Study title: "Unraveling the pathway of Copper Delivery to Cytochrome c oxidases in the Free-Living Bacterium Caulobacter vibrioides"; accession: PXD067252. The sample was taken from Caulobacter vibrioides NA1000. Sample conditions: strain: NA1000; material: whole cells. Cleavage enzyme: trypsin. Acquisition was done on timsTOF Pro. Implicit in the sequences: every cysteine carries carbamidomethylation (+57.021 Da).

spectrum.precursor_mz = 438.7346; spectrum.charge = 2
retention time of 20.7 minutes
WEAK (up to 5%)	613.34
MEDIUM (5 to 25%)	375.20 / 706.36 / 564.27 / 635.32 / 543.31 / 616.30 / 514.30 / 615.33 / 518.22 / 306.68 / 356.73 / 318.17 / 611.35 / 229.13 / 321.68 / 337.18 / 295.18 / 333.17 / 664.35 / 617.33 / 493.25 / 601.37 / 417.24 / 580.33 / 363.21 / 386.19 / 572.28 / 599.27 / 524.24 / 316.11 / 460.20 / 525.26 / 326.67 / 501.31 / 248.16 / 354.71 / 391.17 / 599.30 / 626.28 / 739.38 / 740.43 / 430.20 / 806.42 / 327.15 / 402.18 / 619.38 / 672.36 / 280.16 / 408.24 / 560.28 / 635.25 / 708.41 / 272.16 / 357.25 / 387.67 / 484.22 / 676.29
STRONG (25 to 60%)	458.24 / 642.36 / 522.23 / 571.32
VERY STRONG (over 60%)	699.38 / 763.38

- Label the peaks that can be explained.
  y3 375.20 | y4 522.23 | y5 635.32 | y5^2 318.17 | y6 706.36 | y7 763.38 | y2-NH3 229.13 | y5-CH4SO 571.32 | y6-CH4SO 642.36 | y7-CH4SO 699.38

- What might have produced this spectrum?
  LGALM[Oxidation]EAR (99%)